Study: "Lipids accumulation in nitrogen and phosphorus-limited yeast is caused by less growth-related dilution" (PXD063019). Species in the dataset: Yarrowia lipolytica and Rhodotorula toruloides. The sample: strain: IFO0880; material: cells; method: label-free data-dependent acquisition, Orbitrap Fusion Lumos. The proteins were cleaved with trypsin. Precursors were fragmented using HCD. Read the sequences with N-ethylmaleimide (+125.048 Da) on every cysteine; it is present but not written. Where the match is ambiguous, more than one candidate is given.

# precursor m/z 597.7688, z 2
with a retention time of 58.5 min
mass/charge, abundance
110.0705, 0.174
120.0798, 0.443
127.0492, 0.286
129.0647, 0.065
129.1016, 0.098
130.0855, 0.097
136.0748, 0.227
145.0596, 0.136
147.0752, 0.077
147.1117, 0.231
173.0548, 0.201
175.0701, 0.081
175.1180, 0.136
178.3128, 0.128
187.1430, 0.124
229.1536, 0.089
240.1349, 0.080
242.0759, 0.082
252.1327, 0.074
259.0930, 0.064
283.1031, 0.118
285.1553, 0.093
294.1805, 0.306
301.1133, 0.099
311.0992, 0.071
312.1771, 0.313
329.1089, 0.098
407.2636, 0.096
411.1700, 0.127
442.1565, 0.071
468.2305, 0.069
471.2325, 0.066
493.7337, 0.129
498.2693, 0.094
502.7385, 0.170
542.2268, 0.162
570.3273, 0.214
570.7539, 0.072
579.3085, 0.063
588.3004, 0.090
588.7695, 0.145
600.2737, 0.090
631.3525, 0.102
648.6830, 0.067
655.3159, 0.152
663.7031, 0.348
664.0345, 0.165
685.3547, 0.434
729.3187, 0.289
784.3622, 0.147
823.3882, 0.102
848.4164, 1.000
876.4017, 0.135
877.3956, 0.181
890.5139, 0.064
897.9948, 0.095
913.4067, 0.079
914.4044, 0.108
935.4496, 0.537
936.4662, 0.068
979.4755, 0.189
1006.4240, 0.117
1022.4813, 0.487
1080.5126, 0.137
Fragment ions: 147.1117 y1, 294.1805 y2, 407.2636 y3, 570.3273 y4, 685.3547 y5, 848.4164 y6, 935.4496 y7, 468.2305 y7^2, 1022.4813 y8, 173.0548 b2, 129.1016 y1-18, 130.0855 y1-17, 502.7385 y8-18^2, 242.0759 b3-18, 329.1089 b4-18, 145.0596 a2, 147.0752 internal-SS-28, 175.0701 internal-SS, 442.1565 internal-YDY, 120.0798 immonium F, 136.0748 immonium Y
Rank 1: GDSSYDYLFK [0.99]
Modified residues: none
Molecular formula: C55H75N11O19
Cleavages seen: 8 of 9
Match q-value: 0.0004
Taxon: Rhodotorula toruloides
Measured neutral mass: 1193.523 Da